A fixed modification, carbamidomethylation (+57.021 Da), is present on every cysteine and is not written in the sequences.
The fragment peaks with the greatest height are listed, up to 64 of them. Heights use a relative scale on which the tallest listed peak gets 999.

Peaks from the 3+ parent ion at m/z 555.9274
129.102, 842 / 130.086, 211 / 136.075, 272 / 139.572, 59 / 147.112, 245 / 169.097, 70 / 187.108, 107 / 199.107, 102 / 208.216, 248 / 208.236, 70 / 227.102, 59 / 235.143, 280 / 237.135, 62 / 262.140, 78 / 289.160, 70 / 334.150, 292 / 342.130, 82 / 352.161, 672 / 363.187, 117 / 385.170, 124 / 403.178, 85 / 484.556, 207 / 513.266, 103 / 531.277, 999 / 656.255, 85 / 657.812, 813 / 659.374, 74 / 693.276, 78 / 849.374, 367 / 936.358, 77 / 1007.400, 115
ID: DVHPEDENAKPATDK, firm, 99%
Calculated monoisotopic mass: 1664.7642 Da | Share of listed intensity explained: 77% | Bonds covered: 8 of 14 | Organism: Amycolatopsis mediterranei | Observed mass: 1664.760 Da | Order not fixed by the main ion series: D1-H3, P4-D6, E7-N8, P11-A12
Peak identities:
- 129.102: y1-H2O
- 130.086: y1-NH3
- 147.112: y1
- 169.097: internal PA
- 187.108: a2
- 199.107: internal PE-CO
- 227.102: internal PE
- 237.135: internal VH
- 262.140: y2
- 334.150: b3-H2O
- 342.130: internal PED
- 352.161: b3
- 363.187: y3
- 385.170: internal PATD
- 513.266: y5-H2O
- 531.277: y5
- 656.255: internal PEDENA
- 657.812: y12++
- 659.374: y6
- 693.276: b6
- 936.358: b8
- 1007.400: b9

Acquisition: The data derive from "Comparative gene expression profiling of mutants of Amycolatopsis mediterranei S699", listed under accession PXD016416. Sample: Amycolatopsis mediterranei S699. Sample details: material: cells. Proteins were subjected to digestion with trypsin. Run on Q Exactive.